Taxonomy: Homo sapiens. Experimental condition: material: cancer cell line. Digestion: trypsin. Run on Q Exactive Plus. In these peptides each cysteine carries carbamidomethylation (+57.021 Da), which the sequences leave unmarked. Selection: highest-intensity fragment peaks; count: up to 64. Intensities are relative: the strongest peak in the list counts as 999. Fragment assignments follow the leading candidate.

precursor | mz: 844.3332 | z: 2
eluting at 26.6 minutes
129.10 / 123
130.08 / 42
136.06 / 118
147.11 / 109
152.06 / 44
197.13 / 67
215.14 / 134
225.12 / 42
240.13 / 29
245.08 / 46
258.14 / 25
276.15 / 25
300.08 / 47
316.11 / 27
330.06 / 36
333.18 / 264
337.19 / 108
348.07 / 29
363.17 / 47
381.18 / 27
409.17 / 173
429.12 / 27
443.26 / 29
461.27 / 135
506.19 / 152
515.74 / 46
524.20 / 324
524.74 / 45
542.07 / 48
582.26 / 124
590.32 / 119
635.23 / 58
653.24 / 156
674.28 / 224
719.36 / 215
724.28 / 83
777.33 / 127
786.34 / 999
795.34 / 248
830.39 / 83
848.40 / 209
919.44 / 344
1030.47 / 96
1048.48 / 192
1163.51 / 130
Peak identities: 129.10 is y1-H2O, 130.08 is y1-NH3, 147.11 is y1, 215.14 is a2, 225.12 is b2-H2O, 245.08 is internal DE, 258.14 is y2-H2O, 276.15 is y2, 316.11 is internal DEA, 333.18 is y3, 443.26 is y4-H2O, 461.27 is y4, 515.74 is y9-H2O^2, 524.74 is y9^2, 582.26 is y10^2, 590.32 is y5, 674.28 is y12-H3PO4^2, 719.36 is y6, 795.34 is p-H3PO4^2, 830.39 is y7-H2O, 848.40 is y7, 919.44 is y8, 1030.47 is y9-H2O, 1048.48 is y9, 1163.51 is y10
Possible sequences: {"EIS(ph)DDEAEEEKGEK": "99%"}
PTMs: phosphorylation on S3; Molecular formula: C64H103N16O35P; Monoisotopic mass: 1686.6509 Da; Precursor error: +0.5 ppm; Intensity explained: 53%; Backbone bonds with an ion: 10 of 13; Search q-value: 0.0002; Neutral mass: 1686.652 Da